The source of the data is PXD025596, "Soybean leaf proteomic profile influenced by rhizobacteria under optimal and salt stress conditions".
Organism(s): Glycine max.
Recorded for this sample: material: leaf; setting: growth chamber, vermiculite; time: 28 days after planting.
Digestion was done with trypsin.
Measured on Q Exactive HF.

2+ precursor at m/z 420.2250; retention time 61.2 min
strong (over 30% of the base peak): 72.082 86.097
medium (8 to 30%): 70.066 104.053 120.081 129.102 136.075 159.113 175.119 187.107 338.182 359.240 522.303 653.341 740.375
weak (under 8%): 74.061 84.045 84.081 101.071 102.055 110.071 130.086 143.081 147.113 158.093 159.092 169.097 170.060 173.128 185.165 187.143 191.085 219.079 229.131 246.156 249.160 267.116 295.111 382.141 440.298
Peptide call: VSMYIAR
Posterior probability: 0.99
Runners-up: none found
Modifications: none | Theoretical neutral mass: 838.4371 Da | Precursor mass error: -2.0 ppm | Explained intensity: 71%
Identified fragments: 175.119 [y1+]; 246.156 [y2+]; 359.240 [y3+]; 522.303 [y4+]; 653.341 [y5+]; 740.375 [y6+]; 187.107 [b2+]; 158.093 [y1-NH3+]; 229.131 [y2-NH3+]; 169.097 [b2-H2O+]; 159.113 [a2+]; 191.085 [internal SM-CO]; 219.079 [internal SM]; 267.116 [internal MY-CO]; 295.111 [internal MY]; 382.141 [internal SMY]; 72.082 [V immonium]; 86.097 [L/I immonium]; 104.053 [M immonium]; 136.075 [Y immonium]